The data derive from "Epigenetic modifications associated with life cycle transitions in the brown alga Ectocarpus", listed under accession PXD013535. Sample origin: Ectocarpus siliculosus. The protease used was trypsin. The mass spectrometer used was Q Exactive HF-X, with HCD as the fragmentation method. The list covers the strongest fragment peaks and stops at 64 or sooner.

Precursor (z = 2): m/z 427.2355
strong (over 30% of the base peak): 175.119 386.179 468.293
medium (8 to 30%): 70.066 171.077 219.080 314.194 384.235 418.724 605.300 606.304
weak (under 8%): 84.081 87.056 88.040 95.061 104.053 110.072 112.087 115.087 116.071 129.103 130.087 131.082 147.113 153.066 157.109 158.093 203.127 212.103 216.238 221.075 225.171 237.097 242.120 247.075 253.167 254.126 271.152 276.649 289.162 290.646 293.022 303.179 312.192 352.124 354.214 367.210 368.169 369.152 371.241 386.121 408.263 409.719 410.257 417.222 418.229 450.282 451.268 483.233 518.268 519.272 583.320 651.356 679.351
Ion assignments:
- P immonium, 70.066
- a1, 87.056
- D immonium, 88.040
- R-NH3 immonium, 112.087
- y1-H2O, 157.109
- y1-NH3, 158.093
- y1, 175.119
- b4++, 242.120
- b2-NH3, 254.126
- b2, 271.152
- b5++, 290.646
- y3-NH3, 354.214
- b3-H2O, 368.169
- b3-NH3, 369.152
- y3, 371.241
- b3, 386.179
- precursor-H2O++, 418.229
- precursor-NH3++, 418.724
- y4-H2O, 450.282
- y4-NH3, 451.268
- y4, 468.293
- b4, 483.233
- y5, 583.320
- a6, 651.356
- b6, 679.351
Potential peptides:
- NRDPPVR: 0.99
Elemental formula: C35H60N14O11
Bonds covered: 5 of 6
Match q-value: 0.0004
From protein: 40S ribosomal protein S26 (Esi_0072_0068, D8LSF3)
Species: Ectocarpus siliculosus
Observed mass: 852.456 Da